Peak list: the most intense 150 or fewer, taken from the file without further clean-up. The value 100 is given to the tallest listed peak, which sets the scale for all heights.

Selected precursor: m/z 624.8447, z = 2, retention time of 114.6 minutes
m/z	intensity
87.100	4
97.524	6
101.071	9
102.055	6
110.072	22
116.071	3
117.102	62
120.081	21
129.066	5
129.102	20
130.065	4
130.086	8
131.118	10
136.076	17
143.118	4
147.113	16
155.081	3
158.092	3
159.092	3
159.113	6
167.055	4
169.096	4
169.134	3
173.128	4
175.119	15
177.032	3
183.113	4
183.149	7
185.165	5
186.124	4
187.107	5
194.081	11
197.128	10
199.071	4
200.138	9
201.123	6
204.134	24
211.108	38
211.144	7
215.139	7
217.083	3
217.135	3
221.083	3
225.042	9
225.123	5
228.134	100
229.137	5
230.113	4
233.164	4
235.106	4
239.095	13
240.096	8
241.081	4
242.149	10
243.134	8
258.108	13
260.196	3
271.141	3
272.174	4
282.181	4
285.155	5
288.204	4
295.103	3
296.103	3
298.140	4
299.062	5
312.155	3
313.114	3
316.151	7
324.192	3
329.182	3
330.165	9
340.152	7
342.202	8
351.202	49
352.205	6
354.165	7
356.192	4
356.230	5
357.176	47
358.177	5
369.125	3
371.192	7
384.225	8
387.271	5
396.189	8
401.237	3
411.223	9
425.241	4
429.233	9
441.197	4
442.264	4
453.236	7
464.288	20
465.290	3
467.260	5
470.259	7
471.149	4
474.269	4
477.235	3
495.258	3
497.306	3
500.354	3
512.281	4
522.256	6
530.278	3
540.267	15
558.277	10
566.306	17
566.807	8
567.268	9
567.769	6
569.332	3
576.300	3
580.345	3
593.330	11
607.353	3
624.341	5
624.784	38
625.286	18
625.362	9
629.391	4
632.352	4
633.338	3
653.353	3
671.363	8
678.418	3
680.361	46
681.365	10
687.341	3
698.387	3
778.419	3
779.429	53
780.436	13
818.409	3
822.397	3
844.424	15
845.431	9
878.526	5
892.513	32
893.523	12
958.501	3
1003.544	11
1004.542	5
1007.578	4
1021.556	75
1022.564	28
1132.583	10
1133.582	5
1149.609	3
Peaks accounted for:
- 147.11: y1 +K
- 204.13: y2 +G
- 351.20: y3 +F
- 464.29: y4 +I
- 593.33: y5 +E
- 680.36: y6 +S
- 779.43: y7 +V
- 892.51: y8 +I
- 1021.56: y9 +E
- 1149.61: y10 +Q
- 228.13: b2 +VQ
- 357.18: b3 +E
- 470.26: b4 +I
- 569.33: b5 +V
- 129.10: y1-H2O
- 130.09: y1-NH3
- 186.12: y2-H2O
- 187.11: y2-NH3
- 576.30: y5-NH3
- 1003.54: y9-H2O
- 1132.58: y10-NH3
- 566.31: y10-H2O++
- 211.11: b2-NH3
- 340.15: b3-NH3
- 453.24: b4-NH3
- 200.14: a2
- 329.18: a3
- 442.26: a4
- 199.07: int SE-H2O
- 215.14: int EI-CO
- 217.08: int SE
- 225.12: int EI-H2O
- 230.11: int QE-CO
- 240.10: int QE-H2O
- 243.13: int EI
- 258.11: int QE
- 298.14: int VSE-H2O
- 312.16: int SEI-H2O
- 316.15: int VSE
- 324.19: int EIV-H2O
- 330.17: int SEI
- 342.20: int EIV
- 371.19: int QEI
- 429.23: int EIVS
- 477.24: int SEIF
- 101.07: imm. Q
- 102.06: imm. E
- 120.08: imm. F
- 229.14: b2 M+1
- 352.21: y3 M+1
- 358.18: b3 M+1
- 465.29: y4 M+1
- 566.81: y10-H2O++ M+1
- 681.37: y6 M+1
- 780.44: y7 M+1
- 893.52: y8 M+1
- 1004.54: y9-H2O M+1
- 1022.56: y9 M+1
- 1133.58: y10-NH3 M+1
Interpretation: VQEIVSEIFGK
Certainty: high
Precursor error: -1.0 ppm | Matched intensity: 59% | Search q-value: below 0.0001 | Observed mass: 1247.675 Da

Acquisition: Source organism: Arabidopsis thaliana. The study asks which proteins are near the Arabidopsis FRIENDLY (FMT) protein during translation, using TurboID proximity labelling. Seedlings expressing Turbo-FMT or the Turbo-YFP control were labelled with biotin, with or without prior cycloheximide to block translation. Biotinylated proteins were purified and identified by LC-MS/MS. Enzyme: trypsin. What were the spectra measured on? Q Exactive Plus.